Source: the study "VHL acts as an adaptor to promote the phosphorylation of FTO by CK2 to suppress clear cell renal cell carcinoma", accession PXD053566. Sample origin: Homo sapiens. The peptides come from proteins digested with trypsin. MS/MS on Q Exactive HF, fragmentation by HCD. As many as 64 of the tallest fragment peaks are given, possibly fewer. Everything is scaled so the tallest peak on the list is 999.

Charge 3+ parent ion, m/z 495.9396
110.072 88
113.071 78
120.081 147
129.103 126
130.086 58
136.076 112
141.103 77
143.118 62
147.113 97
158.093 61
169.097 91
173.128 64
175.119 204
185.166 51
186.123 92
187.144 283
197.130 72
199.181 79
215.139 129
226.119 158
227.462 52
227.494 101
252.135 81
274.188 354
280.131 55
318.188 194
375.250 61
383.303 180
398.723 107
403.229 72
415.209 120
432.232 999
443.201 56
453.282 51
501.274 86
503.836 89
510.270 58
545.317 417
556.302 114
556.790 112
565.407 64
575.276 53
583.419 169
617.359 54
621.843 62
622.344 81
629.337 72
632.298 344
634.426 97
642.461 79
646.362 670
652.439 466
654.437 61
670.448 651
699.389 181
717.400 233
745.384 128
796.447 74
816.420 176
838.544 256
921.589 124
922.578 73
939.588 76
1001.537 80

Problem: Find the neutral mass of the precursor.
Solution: It comes to 1484.797 Da, via (m/z − 1.00728) × 3.

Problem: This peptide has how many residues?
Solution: The peptide is 14 residues long.

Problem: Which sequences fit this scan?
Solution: GSVIQK[Carbamidomethyl]ALGGEDVR, 0.90

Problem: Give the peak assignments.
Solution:
- 158.093: y1-NH3
- 175.119: y1
- 226.119: b3-H2O
- 274.188: y2
- 501.274: y9++
- 556.302: y10-H2O++
- 556.790: y10-NH3++
- 575.276: y5
- 621.843: y11++
- 622.344: y11++ isotope
- 632.298: y6
- 745.384: y7
- 816.420: y8
- 1001.537: y9

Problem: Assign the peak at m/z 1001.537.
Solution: mz=1001.537; ion=y9; description=the last 9 residues (KALGGEDVR), charge 1+

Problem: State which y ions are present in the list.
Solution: y1, y2, y5, y6, y7, y8, y9 and y11.

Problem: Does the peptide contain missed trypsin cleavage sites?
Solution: Zero.

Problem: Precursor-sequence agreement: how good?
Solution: The theoretical value, m/z 495.9388, yields a relative error of +1.5 ppm.